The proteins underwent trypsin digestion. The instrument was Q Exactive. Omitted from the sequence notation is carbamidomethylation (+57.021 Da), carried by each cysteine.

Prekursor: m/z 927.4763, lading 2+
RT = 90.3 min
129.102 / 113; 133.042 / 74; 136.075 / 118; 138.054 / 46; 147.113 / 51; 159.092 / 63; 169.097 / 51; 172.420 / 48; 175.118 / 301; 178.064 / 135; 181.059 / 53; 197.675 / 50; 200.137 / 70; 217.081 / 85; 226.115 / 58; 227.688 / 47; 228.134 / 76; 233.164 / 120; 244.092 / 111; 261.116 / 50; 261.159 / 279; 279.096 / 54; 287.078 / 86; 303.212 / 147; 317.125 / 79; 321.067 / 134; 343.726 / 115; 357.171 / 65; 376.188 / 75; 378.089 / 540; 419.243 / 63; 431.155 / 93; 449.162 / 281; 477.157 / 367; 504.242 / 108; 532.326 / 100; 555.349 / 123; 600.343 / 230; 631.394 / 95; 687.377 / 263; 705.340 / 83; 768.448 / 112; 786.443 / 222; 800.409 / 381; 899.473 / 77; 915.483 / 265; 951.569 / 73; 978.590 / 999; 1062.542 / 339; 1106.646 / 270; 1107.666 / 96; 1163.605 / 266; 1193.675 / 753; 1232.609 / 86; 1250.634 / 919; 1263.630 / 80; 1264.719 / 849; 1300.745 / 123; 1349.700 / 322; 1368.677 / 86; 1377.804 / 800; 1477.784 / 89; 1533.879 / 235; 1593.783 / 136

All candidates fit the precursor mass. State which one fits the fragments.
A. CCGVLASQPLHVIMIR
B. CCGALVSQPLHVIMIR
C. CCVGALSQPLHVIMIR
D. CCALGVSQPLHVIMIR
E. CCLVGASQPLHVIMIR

A, which is CCGVLASQPLHVIMIR.

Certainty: high, 99%
Ion assignments:
175.12,y1
419.24,y3
532.33,y4
631.39,y5
768.45,y6
978.59,y8
1106.65,y9
1193.68,y10
1264.72,y11
1377.80,y12
1533.88,y14
321.07,b2
378.09,b3
477.16,b4
133.04,a1
449.16,a4
317.13,int(CGV)